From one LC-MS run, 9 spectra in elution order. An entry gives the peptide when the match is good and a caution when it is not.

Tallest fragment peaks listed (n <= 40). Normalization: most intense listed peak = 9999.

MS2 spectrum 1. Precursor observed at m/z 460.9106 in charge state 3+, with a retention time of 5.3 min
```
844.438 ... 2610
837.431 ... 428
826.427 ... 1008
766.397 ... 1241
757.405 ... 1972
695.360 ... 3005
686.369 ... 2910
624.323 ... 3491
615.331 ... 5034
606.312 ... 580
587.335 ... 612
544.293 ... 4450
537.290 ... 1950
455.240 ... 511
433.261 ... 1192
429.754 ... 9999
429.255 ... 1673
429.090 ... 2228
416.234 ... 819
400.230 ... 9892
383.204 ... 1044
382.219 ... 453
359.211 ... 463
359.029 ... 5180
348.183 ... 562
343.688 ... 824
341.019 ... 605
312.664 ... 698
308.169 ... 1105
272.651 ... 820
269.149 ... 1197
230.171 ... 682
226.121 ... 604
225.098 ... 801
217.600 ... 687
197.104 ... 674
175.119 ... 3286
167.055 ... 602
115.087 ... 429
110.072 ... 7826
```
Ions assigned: y1 at 175.119 | y3 at 400.230 | y4 at 537.290 | y4++ at 269.149 | y5 at 624.323 | y5++ at 312.664 | y6 at 695.360 | y6++ at 348.183 | y7 at 766.397 | y8 at 837.431 | b1 at 359.211 | b2 at 416.234 | b3 at 544.293 | b4 at 615.331 | b5 at 686.369 | b6 at 757.405 | b7 at 844.438 | y3-H2O at 382.219 | y3-NH3 at 383.204 | y5-H2O at 606.312 | b7-H2O at 826.427 | a4 at 587.335 | precursor-NH3+++ at 455.240 | int SH-CO at 197.104 | int SH at 225.098 | int PQ at 226.121 | Imm-H at 110.072 | whole tag at 230.171
Sequence: [+229.1629]-EGQAAASHPQR (0.99)
Mods: a TMT 6/10/11-plex tag on the N-terminus
Precursor mass error: -0.6 ppm
Precursor neutral mass: 1379.710 Da

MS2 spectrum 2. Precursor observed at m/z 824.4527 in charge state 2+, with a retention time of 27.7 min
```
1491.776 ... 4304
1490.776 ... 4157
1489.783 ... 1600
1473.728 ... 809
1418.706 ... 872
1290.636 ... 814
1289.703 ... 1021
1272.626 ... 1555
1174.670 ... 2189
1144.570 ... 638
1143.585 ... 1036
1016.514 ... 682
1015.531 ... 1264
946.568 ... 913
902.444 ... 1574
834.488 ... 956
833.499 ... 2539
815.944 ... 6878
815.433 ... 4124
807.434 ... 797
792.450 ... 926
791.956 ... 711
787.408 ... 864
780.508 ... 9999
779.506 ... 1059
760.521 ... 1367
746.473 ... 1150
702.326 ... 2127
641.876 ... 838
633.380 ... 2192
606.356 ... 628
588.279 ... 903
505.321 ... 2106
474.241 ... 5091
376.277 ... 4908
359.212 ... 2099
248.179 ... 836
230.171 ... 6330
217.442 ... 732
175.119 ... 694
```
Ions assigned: y1 at 376.277 | y2 at 505.321 | y3 at 633.380 | y4 at 746.473 | y5 at 833.499 | y6 at 946.568 | y8 at 1174.670 | y9 at 1289.703 | b1 at 359.212 | b2 at 474.241 | b3 at 588.279 | b4 at 702.326 | b6 at 902.444 | b7 at 1015.531 | b8 at 1143.585 | b9 at 1272.626 | precursor-H2O++ at 815.433 | precursor-NH3++ at 815.944 | whole tag at 230.171
Sequence: [+229.1629]-EDNNLSLQEK[+229.1629] (0.99)
Mods: a TMT 6/10/11-plex tag on the N-terminus and a TMT 6/10/11-plex tag on K10
Precursor mass error: +1.7 ppm
Precursor neutral mass: 1646.891 Da

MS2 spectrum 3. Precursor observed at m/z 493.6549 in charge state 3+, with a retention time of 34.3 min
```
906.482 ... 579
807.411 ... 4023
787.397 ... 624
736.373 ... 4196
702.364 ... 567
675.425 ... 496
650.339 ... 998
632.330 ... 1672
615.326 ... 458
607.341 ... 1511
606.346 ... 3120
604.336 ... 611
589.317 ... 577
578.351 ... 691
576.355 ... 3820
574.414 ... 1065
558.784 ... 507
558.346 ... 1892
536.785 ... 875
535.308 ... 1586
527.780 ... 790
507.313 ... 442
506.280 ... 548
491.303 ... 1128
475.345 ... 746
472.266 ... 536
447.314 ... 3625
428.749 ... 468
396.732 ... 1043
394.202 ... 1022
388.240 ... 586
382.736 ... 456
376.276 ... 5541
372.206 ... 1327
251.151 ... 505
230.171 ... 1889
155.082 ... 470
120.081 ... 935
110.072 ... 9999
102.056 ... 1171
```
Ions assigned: y1 at 376.276 | y2 at 475.345 | y3 at 574.414 | b3 at 558.346 | b5++ at 396.732 | Imm-H at 110.072 | whole tag at 230.171
Sequence: [+229.1629]-SQIPHIVVK[+229.1629] (0.99)
Mods: a TMT 6/10/11-plex tag on the N-terminus and a TMT 6/10/11-plex tag on K9
Precursor mass error: +2.9 ppm
Precursor neutral mass: 1477.943 Da

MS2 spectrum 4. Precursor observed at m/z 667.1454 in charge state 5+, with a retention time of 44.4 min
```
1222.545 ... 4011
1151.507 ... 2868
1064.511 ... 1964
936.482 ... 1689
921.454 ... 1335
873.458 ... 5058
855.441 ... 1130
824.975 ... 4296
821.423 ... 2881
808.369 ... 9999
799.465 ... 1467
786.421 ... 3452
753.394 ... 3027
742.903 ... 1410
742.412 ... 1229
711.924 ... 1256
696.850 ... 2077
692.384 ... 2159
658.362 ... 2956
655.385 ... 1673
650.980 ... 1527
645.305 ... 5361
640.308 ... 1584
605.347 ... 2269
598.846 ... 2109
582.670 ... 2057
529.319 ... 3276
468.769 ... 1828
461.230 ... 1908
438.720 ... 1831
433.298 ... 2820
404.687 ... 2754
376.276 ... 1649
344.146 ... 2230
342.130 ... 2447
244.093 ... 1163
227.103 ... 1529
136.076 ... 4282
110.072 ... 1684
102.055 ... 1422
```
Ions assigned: y1 at 376.276 | y6 at 799.465 | y7++ at 468.769 | y9++ at 598.846 | y10++ at 655.385 | y11++ at 711.924 | y13++ at 824.975 | y14+++ at 582.670 | b3 at 529.319 | b4 at 658.362 | b5 at 786.421 | b6 at 873.458 | b6-H2O at 855.441 | int PED at 342.130 | Imm-E at 102.055 | Imm-H at 110.072
Sequence: [+229.1629]-IGEEQSPEDAEDGPPELLFIHGGHTAK[+229.1629] (0.90)
Mods: a TMT 6/10/11-plex tag on the N-terminus and a TMT 6/10/11-plex tag on K27
Precursor mass error: +4.0 ppm
Precursor neutral mass: 3330.691 Da

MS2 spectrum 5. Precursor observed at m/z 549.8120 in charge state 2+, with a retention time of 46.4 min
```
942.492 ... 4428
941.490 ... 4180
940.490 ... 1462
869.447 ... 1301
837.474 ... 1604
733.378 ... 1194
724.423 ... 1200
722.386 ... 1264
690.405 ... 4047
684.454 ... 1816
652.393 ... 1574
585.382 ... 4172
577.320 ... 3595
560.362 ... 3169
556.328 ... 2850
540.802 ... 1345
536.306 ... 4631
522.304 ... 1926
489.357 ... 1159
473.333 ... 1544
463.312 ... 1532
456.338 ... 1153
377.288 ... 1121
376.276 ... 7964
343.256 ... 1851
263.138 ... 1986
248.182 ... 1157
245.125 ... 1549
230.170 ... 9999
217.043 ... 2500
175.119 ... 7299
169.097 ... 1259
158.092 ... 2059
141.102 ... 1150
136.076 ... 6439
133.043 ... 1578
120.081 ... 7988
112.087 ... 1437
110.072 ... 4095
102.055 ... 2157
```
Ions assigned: y1 at 175.119 | y4 at 522.304 | y6 at 722.386 | b3 at 577.320 | b4 at 690.405 | b5 at 837.474 | y1-NH3 at 158.092 | y2-NH3 at 245.125 | precursor-H2O++ at 540.802 | Imm-E at 102.055 | Imm-R-NH3 at 112.087 | Imm-F at 120.081 | whole tag at 230.170
Sequence: [+229.1629]-FAELFSR (0.95)
Mods: a TMT 6/10/11-plex tag on the N-terminus
Precursor mass error: +2.0 ppm
Precursor neutral mass: 1097.609 Da

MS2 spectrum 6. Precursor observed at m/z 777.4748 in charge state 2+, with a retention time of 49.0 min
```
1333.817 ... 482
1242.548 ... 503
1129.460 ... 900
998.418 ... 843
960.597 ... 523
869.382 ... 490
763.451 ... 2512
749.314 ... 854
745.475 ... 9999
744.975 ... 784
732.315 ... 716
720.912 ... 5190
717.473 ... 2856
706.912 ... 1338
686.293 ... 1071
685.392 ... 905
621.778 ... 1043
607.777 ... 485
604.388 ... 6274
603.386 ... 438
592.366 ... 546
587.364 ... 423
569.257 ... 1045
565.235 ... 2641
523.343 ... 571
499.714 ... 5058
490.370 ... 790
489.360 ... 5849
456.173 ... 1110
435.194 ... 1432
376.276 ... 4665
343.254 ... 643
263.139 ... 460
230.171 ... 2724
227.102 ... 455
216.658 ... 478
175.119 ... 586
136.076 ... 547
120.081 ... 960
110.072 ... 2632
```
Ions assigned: y1 at 376.276 | y2 at 489.360 | b1 at 343.254 | precursor-CH4SO++ at 745.475 | Imm-Y at 136.076 | whole tag at 230.171
Sequence: [+229.1629]-LGM[+15.9949]YELLLK[+229.1629] (0.90)
Mods: a TMT 6/10/11-plex tag on the N-terminus, oxidation on M3 and a TMT 6/10/11-plex tag on K9
Precursor mass error: +3.0 ppm
Precursor neutral mass: 1552.935 Da

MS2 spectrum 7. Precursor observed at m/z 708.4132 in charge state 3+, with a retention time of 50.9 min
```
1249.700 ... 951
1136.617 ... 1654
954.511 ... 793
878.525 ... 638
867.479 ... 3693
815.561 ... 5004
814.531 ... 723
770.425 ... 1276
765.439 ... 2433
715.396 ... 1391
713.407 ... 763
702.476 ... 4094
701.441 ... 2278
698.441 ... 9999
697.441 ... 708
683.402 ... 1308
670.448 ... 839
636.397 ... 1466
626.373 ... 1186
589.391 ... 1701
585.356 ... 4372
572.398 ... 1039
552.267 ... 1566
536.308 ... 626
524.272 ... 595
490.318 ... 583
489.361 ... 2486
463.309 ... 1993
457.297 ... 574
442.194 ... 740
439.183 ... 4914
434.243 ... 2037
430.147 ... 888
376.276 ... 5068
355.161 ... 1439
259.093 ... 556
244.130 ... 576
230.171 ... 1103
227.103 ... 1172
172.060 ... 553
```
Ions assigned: y1 at 376.276 | y2 at 463.309 | y3 at 626.373 | y4 at 713.407 | y5 at 770.425 | y6 at 867.479 | y6++ at 434.243 | y7 at 954.511 | b2 at 490.318 | b3 at 589.391 | b4 at 702.476 | b5 at 815.561 | int PEQ at 355.161 | int PEQS at 442.194 | whole tag at 230.171
Sequence: [+229.1629]-LFVLLPEQSPGSYSK[+229.1629] (0.99)
Mods: a TMT 6/10/11-plex tag on the N-terminus and a TMT 6/10/11-plex tag on K15
Precursor mass error: +4.6 ppm
Precursor neutral mass: 2122.218 Da

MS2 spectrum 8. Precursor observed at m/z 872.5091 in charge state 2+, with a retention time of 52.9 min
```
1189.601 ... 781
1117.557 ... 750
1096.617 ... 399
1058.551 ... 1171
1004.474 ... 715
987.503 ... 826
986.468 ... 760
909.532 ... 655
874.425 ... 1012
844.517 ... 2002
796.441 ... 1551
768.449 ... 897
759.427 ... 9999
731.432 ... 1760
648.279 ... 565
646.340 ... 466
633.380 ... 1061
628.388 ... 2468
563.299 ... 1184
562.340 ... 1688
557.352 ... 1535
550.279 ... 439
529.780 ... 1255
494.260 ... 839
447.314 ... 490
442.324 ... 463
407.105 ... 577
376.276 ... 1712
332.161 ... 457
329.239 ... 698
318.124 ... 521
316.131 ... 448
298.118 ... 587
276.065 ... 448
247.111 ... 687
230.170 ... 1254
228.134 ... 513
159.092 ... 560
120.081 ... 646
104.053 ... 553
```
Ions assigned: y1 at 376.276 | b4 at 646.340 | Imm-F at 120.081 | whole tag at 230.170
Sequence: [+229.1629]-GPFDSFVILYK[+229.1629] (0.60)
Precursor neutral mass: 1743.004 Da

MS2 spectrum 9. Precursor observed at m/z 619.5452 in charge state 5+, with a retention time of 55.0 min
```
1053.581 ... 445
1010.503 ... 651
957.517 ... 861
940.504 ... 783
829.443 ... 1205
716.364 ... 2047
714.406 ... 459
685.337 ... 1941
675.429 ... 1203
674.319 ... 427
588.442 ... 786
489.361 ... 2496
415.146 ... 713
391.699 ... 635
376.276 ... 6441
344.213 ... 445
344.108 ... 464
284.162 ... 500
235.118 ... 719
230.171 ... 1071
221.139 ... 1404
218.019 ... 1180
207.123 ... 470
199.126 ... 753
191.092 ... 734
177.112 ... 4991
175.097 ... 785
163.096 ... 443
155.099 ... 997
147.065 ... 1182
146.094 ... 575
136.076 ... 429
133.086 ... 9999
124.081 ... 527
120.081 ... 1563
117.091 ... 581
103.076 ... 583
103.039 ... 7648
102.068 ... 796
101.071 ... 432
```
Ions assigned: y1 at 376.276 | y2 at 489.361 | b1 at 344.213 | b4 at 685.337 | b7 at 1010.503 | Imm-Q at 101.071 | Imm-F at 120.081 | whole tag at 230.171
Sequence: [+229.1629]-NPEDPVEVPGGFLSDLNPASLQVIK[+229.1629] (0.60)
Precursor neutral mass: 3092.690 Da

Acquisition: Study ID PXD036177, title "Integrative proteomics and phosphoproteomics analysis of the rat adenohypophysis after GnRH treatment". In terms of species, the sample is from Rattus norvegicus. The sample: material: adenohypophysis; multiplexed conditions: negative control and GnRH (gonadorelin) treated. The peptides result from digestion with trypsin. Measured on Q Exactive HF (HCD).